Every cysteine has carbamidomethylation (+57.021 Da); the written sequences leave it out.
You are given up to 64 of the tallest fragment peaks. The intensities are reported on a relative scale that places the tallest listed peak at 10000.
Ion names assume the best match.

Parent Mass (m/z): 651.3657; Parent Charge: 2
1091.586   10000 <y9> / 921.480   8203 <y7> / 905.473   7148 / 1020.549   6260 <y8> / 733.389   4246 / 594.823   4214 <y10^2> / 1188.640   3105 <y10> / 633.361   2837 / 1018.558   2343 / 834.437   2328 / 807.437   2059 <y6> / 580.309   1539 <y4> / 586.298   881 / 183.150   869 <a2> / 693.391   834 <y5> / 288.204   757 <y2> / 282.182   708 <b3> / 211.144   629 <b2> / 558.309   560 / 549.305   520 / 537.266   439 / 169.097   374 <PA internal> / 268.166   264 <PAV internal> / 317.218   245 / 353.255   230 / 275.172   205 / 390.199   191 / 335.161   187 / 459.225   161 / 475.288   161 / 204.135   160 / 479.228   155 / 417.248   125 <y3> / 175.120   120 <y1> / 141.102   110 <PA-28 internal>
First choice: LPAVNNIYELR
Est. probability: 0.99
PTMs: none; Chemical formula: C59H96N16O17; Theoretical neutral mass: 1300.7139 Da; Error: +2.2 ppm; Order not fixed by the main ion series: none

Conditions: Proteins were proteolysed with trypsin. Spectra were acquired on Q Exactive.